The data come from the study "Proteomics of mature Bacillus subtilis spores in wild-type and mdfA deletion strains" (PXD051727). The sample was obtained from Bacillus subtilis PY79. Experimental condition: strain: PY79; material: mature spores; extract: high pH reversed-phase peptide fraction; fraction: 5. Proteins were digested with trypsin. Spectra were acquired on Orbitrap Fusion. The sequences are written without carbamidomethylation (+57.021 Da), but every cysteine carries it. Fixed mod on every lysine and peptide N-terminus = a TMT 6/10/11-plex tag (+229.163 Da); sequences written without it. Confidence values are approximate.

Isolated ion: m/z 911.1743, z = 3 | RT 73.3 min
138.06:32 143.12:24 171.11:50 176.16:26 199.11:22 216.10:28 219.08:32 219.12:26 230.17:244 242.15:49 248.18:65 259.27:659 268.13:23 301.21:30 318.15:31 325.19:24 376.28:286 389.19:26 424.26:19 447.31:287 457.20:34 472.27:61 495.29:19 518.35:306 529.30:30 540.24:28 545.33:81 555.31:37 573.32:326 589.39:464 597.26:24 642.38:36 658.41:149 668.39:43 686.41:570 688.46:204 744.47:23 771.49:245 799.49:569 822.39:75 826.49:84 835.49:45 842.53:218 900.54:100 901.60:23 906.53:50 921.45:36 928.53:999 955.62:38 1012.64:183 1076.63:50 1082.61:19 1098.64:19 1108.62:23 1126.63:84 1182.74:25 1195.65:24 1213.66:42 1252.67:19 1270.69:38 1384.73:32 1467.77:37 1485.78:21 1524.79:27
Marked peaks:
143.12  int. GI-CO
171.11  int. GI
199.11  int. PT
216.10  int. NT
219.08  int. AM(+15.99)
230.17  cleaved tag
242.15  int. GLA
301.21  b1
318.15  int. AM(+15.99)V
376.28  y1
389.19  int. GLAM(+15.99)
447.31  y2
457.20  int. PTSGN
472.27  b3
518.35  y3
545.33  a4
555.31  b4-H2O
573.32  b4
589.39  y4
658.41  a5
668.39  b5-H2O
686.41  b5
688.46  y5
771.49  a6
799.49  b6
835.49  y6
842.53  y7-CH4SO
900.54  a7
906.53  y7
928.53  b7
955.62  y8-CH4SO
1012.64  y9-CH4SO
1076.63  y9
1098.64  a9
1108.62  b9-H2O
1126.63  b9
1182.74  y11-CH4SO
1195.65  b10-H2O
1213.66  b10
1252.67  b11-H2O
1270.69  b11
1384.73  b12
1467.77  b13-H2O
1485.78  b13
1524.79  b14-H2O
Top candidate: AGNTIIEPTSGNTGIGLAM(+15.99)VAAAK
Conf.: very strong, 99%
PTMs: oxidation on M19 | Precursor error: +0.7 ppm | Bonds covered: 19 of 23 | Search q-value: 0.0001 | Species: Bacillus subtilis | Observed mass: 2730.501 Da | Order not fixed by the main ion series: G2-N3, P8-T9, G14-I15, G16-L17